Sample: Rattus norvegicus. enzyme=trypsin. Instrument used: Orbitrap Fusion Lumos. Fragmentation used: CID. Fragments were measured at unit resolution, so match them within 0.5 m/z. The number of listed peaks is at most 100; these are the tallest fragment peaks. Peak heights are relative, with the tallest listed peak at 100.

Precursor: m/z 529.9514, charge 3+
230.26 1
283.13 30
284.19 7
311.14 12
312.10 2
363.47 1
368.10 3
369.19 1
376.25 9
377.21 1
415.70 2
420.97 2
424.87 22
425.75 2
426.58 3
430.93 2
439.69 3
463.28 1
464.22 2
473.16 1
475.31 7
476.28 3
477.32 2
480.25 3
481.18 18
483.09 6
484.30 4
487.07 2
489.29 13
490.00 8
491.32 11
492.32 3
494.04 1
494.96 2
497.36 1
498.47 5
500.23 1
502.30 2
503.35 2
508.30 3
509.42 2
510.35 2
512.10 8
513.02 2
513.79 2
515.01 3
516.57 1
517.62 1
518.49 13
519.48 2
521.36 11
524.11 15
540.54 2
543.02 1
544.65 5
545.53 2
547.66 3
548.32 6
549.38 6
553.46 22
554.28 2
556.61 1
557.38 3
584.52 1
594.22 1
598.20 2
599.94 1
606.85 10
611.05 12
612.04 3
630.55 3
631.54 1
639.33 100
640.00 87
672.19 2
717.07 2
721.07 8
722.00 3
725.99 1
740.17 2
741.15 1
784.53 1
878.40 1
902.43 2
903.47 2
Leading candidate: FYGDQEK(tmt)DK(tmt) (99%)
Formula: C66[13C]8H112N14[15N]2O22 | Calculated monoisotopic mass: 1586.8346 Da | Backbone bonds with an ion: 8 of 8 | Protein match: Calreticulin (Calr, P18418) | Residues: 56-64 | Protein's organism: Rattus norvegicus | Order not shown by the fragments: none
Annotation:
283.13 → a2
311.14 → b2
368.10 → b3
376.25 → y1
377.21 → y1+i
424.87 → y3^2
481.18 → y8^3
483.09 → b4
489.29 → y4^2
491.32 → y2
492.32 → y2+i
524.11 → precursor-H2O^3
553.46 → y5^2
606.85 → b8^2
611.05 → y6^2
639.33 → y7^2
721.07 → y8^2
740.17 → b6
741.15 → b6+i